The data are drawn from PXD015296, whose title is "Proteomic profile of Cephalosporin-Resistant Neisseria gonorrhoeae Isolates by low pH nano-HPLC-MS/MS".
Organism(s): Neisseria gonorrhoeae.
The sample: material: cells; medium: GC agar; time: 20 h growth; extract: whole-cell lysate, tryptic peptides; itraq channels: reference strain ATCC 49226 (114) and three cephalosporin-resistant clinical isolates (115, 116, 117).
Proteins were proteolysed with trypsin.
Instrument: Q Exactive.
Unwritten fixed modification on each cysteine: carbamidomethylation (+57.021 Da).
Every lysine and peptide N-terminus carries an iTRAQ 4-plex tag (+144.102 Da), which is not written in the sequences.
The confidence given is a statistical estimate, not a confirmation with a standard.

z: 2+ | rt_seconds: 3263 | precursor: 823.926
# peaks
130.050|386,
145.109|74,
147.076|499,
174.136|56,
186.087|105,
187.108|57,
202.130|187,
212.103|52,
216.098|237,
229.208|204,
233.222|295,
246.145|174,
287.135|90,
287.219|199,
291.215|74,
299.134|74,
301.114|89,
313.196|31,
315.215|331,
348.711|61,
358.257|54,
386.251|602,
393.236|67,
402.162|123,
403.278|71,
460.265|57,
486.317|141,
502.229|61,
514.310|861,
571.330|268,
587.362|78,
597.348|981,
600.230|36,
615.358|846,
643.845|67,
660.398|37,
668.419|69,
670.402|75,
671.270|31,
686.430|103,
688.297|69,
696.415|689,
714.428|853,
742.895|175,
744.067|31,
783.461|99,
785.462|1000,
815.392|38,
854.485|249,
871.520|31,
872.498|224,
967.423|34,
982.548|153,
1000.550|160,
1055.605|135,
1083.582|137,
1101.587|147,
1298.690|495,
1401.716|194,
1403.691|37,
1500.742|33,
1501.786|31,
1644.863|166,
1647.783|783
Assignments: [(130.05, "y1-NH3"), (145.11, "intact tag"), (147.08, "y1"), (174.14, "a1"), (186.09, "internal NA"), (202.13, "b1"), (216.10, "internal SQ"), (246.15, "y2"), (287.14, "internal ASQ"), (287.22, "a2"), (301.11, "internal NAD"), (315.22, "b2"), (358.26, "a3"), (386.25, "b3"), (402.16, "internal TNAD"), (486.32, "a4"), (514.31, "b4"), (587.36, "a5"), (597.35, "b5-H2O"), (615.36, "b5"), (686.43, "a6"), (696.42, "b6-H2O"), (714.43, "b6"), (785.46, "b7"), (854.49, "b8-H2O"), (872.50, "b8"), (982.55, "b9-H2O"), (1000.55, "b9"), (1083.58, "b10-H2O"), (1401.72, "b13")]
Best hit: GIAQTVASQTNADVQ (confidence 0.99)
Modified residues: only the fixed ones; Intensity explained: 71%; Termini: one end was not made by the enzyme; Order not shown by the fragments: T10-D13